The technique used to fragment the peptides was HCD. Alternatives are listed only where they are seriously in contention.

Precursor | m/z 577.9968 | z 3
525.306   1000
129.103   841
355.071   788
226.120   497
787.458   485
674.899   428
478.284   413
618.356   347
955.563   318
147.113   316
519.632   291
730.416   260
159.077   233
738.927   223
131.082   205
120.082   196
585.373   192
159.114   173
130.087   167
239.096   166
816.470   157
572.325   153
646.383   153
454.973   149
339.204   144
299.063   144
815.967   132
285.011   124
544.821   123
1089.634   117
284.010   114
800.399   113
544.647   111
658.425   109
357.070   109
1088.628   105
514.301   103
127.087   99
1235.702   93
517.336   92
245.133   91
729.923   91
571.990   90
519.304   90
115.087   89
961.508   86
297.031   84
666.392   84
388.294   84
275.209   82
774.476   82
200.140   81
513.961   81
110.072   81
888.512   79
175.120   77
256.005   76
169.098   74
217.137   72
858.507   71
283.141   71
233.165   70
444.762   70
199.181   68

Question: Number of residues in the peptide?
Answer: It contains 15 residues.

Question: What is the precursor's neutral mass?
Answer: Applying (m/z − 1.00728) × 3 yields 1730.969 Da.

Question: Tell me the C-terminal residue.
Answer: It is lysine (K).

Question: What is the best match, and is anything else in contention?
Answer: TGPQLFSLNKEELKK - 0.99

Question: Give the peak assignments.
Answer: [(147.113, "y1"), (275.209, "y2"), (388.294, "y3"), (517.336, "y4"), (646.383, "y5"), (774.476, "y6"), (888.512, "y7"), (444.762, "y7^2"), (1088.628, "y9"), (544.821, "y9^2"), (1235.702, "y10"), (618.356, "y10^2"), (674.899, "y11^2"), (738.927, "y12^2"), (787.458, "y13^2"), (525.306, "y13^3"), (815.967, "y14^2"), (159.077, "b2"), (129.103, "y1-H2O"), (130.087, "y1-NH3"), (666.392, "y11-NH3^2"), (729.923, "y12-H2O^2"), (730.416, "y12-NH3^2"), (131.082, "a2"), (571.990, "precursor-H2O^3"), (572.325, "precursor-NH3^3"), (283.141, "int GPQ"), (339.204, "int PQL"), (120.082, "imm F"), (816.470, "y14^2 M+1"), (1089.634, "y9 M+1")]